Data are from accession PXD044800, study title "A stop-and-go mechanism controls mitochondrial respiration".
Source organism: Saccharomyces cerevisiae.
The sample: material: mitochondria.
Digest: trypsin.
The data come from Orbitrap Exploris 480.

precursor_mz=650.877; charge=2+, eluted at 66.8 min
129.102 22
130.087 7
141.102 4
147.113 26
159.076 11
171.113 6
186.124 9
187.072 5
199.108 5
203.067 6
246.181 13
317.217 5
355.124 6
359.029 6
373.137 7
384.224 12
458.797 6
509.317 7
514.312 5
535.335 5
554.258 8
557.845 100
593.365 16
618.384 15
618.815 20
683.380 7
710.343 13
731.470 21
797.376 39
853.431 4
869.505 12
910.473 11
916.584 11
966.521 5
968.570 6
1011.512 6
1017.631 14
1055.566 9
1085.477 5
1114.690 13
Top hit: DAPTK[+57.0215]ISTLAVK
Confidence: 0.90
PTMs: carbamidomethylation on K5
Formula: C57H101N15O19
Share of listed intensity explained: 67%
Cleavages seen: 9 of 11
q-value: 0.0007
Source protein: Cytochrome b-c1 complex subunit 2, mitochondrial (QCR2, P07257)
Location: 23-34
Precursor neutral mass: 1299.739 Da
Stretches of unproven order: S7-L9
Labelled peaks:
y10++ 557.845
y1+ 147.113
y1-H2O+ 129.102
y7+ 731.470
y11++ 593.365
y6+ 618.384
y9+ 1017.631
y2+ 246.181
y10+ 1114.690
PTK[+57.0215] internal 384.224
a2+ 159.076
y8+ 916.584
b10+ 1055.566
y1-NH3+ 130.087
b6+ 683.380
y9++ 509.317
y8++ 458.797
AV internal 171.113
y3+ 317.217
b2+ 187.072
PT internal 199.108
b9-H2O+ 966.521
b8-H2O+ 853.431